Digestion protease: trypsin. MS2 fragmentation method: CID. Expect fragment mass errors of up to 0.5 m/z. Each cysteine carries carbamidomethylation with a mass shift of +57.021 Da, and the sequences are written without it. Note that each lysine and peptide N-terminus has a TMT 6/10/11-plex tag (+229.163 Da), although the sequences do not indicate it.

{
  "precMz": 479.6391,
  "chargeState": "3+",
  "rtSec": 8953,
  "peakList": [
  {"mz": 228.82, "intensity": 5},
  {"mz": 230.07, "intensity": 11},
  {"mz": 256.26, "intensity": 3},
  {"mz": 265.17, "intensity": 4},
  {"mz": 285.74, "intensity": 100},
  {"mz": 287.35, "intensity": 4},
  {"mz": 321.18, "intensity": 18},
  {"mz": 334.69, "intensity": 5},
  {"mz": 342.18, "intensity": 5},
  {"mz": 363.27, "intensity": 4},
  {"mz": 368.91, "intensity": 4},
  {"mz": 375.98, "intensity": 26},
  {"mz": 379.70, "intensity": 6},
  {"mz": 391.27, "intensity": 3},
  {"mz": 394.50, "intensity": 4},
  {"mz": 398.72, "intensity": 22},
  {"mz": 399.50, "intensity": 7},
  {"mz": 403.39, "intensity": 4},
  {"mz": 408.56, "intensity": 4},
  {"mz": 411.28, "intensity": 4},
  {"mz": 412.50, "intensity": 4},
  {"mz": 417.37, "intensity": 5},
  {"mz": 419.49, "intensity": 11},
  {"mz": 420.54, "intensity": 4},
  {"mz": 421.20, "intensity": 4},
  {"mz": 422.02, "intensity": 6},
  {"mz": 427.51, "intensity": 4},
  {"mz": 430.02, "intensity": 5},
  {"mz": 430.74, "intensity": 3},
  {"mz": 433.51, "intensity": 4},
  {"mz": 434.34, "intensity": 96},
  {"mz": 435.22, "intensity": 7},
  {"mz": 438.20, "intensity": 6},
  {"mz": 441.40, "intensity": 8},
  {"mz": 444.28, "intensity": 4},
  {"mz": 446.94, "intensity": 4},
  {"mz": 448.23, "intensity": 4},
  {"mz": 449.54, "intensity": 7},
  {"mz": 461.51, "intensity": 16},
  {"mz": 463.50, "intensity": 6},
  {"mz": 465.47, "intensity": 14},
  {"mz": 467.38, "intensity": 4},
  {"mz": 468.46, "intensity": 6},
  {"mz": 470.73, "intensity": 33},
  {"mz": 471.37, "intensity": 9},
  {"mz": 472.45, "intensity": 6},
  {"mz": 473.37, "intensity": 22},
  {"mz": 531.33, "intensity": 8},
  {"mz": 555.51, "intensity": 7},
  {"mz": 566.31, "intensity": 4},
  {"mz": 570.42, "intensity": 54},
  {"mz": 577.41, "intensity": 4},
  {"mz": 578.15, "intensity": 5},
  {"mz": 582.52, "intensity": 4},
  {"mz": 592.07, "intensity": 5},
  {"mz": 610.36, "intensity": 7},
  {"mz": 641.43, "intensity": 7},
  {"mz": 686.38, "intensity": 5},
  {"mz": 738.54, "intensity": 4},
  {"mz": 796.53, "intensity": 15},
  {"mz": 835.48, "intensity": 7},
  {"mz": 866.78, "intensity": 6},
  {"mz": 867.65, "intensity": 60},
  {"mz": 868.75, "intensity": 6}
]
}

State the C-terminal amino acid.
K = lysine.

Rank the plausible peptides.
IVPAWAPPK (almost certain, 99%)

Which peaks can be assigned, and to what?
285.74 -> y3^2, 321.18 -> y4^2, 398.72 -> b5^2, 434.34 -> b6^2, 473.37 -> y2, 531.33 -> b8^2, 570.42 -> y3, 610.36 -> b4, 641.43 -> y4, 796.53 -> b5, 867.65 -> b6, 868.75 -> b6 M+1

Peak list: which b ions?
b4, b5, b6 and b8.

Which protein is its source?
Large ribosomal subunit protein mL45 (Mrpl45, Q9D0Q7), residues 265 to 273.

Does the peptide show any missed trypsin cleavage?
There are none.

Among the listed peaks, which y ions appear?
y2, y3 and y4.